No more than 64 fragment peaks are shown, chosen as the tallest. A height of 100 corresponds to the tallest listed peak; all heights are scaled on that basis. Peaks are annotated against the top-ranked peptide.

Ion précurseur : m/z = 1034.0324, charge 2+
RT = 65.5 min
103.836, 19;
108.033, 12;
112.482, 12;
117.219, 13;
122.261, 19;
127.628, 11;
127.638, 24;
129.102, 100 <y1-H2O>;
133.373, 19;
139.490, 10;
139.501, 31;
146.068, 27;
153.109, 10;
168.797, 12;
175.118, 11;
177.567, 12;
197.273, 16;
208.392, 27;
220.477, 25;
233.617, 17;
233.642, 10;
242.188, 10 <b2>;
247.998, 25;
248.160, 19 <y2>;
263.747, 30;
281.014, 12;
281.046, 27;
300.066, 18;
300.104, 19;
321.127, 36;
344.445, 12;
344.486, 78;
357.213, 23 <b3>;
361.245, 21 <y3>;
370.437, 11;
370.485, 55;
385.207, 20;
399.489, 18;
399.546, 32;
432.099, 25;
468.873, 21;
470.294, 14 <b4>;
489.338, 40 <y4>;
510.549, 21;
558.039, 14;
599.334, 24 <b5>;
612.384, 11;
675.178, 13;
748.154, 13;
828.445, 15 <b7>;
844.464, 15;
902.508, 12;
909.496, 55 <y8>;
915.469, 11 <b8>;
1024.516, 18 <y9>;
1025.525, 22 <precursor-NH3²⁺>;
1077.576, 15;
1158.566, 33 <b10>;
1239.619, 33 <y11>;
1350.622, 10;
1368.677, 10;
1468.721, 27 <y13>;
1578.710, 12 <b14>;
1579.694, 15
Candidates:
- LKDLETQSQDGTFDKLTK	99%
Molecular formula: C89H147N23O33 | Theoretical neutral mass: 2066.0532 Da | Precursor error: -1.4 ppm | Backbone bonds with an ion: 11 of 17 | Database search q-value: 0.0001 | Precursor neutral mass: 2066.050 Da | Residues the ladder does not order: L1-K2, T6-Q7, G11-D14, T17-K18

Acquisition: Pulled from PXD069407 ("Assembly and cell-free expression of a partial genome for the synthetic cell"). Experimental condition: material: cell-free expression reaction (PURE system); time: 16 h at 37 °C; extract: tryptic digest. Cleavage enzyme: trypsin. Acquired on Q Exactive.